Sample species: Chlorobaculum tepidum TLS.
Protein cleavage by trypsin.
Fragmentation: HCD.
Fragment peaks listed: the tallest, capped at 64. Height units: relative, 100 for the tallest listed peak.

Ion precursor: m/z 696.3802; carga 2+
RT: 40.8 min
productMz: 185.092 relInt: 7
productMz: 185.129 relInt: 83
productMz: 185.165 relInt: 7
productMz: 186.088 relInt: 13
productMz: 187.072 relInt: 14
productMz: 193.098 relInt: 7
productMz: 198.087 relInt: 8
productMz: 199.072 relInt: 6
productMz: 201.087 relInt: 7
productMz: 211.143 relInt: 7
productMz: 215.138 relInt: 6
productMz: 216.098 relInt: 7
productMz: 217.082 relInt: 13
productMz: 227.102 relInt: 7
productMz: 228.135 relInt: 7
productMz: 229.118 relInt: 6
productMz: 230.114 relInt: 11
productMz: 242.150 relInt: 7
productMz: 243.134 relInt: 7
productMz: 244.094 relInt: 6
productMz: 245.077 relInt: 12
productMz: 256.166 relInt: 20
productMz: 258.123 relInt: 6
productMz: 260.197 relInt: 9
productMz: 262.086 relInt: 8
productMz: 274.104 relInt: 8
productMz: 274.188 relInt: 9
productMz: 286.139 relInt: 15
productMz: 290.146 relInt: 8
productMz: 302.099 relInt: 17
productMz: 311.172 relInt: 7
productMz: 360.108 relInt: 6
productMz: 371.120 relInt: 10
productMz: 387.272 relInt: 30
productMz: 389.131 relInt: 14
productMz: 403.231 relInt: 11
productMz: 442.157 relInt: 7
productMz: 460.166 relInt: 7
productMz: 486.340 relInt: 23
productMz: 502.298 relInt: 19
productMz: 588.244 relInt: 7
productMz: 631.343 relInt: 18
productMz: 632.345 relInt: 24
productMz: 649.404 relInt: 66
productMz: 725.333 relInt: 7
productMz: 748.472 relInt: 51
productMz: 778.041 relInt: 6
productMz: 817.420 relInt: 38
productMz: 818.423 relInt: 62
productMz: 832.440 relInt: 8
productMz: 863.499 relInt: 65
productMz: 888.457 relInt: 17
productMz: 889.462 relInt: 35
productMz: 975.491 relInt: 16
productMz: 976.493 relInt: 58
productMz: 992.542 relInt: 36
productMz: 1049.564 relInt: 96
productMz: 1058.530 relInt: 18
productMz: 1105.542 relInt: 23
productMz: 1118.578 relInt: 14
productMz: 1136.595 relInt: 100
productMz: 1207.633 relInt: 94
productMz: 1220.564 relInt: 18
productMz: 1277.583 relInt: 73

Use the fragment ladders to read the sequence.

Precursor at m/z 696.3802 and 2+, hence neutral mass 1390.746 Da.

The y-ion series, read from the C-terminus, with a start of 19.018 (water plus a proton):
y2 274.188: +255.170 = a mass that would fit R + V
y3 387.272: +113.084 = L/I
y4 486.340: +99.068 = V
y5 649.404: +163.064 = Y
y6 748.472: +99.068 = V
y7 863.499: +115.027 = D
y8 992.542: +129.043 = E
y9 1049.564: +57.022 = G
y10 1136.595: +87.031 = S
y11 1207.633: +71.038 = A
Going from the last y ion to the whole peptide (MH+): 184.12 = a mass that would fit A + L/I

Start at 1.007 (a proton) and follow the b series from the N-terminus:
b2 185.129: +184.122 = a mass that would fit A + L/I
b3 256.166: +71.037 = A
b ion 1118.578: +862.412 = a gap, not read here
From the final b ion to the full peptide (MH+, water subtracted): 255.16 = a mass that would fit R + V

Sequence with mass gaps: <gap 184.122>ASGEDVYVL<gap 255.170>. Read L as L or I.

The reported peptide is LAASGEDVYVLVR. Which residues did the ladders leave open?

184.122 Da is LA, whose residues add up to 184.121.
255.170 Da is VR, whose residues add up to 255.170.
The peptide's calculated mass is 1390.746 Da.

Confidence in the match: 0.99
Annotated peaks:
  185.129 b2
  187.072 internal-GE
  198.087 internal-ASG-H2O
  216.098 internal-ASG
  217.082 internal-ED-CO
  230.114 internal-AAS
  245.077 internal-ED
  256.166 b3
  274.104 internal-SGE
  274.188 y2
  302.099 internal-GED
  387.272 y3
  389.131 internal-SGED
  486.340 y4
  649.404 y5
  748.472 y6
  863.499 y7
  992.542 y8
  1049.564 y9
  1118.578 b11
  1136.595 y10
  1207.633 y11